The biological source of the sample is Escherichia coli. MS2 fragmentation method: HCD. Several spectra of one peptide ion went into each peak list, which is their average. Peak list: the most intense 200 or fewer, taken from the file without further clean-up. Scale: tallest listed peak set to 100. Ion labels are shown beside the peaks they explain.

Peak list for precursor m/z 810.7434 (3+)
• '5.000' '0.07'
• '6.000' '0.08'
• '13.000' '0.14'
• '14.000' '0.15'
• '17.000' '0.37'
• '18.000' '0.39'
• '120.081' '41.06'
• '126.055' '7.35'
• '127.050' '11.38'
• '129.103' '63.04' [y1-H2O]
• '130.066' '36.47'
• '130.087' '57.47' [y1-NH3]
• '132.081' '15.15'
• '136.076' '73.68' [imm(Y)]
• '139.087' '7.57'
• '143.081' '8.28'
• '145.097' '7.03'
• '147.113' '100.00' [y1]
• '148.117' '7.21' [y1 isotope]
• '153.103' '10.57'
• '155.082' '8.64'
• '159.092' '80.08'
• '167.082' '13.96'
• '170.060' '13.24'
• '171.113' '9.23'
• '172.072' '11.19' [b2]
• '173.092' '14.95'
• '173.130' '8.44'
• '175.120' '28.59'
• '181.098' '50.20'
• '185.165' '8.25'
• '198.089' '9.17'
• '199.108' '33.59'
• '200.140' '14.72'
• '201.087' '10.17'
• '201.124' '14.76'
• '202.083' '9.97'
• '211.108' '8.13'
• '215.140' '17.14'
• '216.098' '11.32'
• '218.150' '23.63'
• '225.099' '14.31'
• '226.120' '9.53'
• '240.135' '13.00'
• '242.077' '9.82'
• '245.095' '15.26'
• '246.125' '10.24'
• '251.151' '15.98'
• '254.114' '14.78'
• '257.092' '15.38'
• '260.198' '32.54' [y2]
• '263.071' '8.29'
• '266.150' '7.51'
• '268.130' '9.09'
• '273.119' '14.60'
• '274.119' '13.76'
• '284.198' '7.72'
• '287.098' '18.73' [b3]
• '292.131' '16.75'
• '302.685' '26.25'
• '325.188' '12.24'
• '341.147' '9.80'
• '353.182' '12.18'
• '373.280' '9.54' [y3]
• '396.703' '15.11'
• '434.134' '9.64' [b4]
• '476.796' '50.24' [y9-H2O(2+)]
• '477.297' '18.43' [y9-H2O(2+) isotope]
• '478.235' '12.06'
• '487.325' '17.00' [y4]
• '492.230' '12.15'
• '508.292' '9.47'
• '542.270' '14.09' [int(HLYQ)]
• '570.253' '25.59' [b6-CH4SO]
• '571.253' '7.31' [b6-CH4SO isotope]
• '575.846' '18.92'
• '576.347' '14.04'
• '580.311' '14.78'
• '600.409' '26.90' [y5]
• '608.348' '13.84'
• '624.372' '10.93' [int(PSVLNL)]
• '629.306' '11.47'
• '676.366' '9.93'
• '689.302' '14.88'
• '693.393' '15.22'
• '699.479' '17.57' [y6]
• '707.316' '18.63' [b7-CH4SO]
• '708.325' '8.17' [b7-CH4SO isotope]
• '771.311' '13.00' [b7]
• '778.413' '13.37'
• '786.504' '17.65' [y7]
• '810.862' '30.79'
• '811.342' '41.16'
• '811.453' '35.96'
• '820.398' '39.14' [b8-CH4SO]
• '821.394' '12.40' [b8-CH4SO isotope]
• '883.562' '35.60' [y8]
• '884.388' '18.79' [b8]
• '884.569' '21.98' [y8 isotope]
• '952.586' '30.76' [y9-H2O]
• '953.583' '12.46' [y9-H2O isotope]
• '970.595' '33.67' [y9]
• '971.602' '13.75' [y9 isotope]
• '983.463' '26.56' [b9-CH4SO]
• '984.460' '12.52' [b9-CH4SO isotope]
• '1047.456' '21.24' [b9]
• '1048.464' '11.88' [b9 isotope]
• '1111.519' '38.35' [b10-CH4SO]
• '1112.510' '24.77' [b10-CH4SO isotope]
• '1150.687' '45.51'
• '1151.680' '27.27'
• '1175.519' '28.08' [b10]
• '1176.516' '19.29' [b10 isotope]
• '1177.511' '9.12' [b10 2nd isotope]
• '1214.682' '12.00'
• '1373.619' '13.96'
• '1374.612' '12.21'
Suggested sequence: GNDM[Oxidation]ISHLYQPM[Carbamidomethyl]SPSVLNLIK (99%)
Modified residues: oxidation on M4 and carbamidomethylation on M12
Molecular formula: C106H172N28O33S2
Monoisotopic mass: 2429.2083 Da
Matched intensity: 47%
Cleavages seen: 16 of 20
Species: Escherichia coli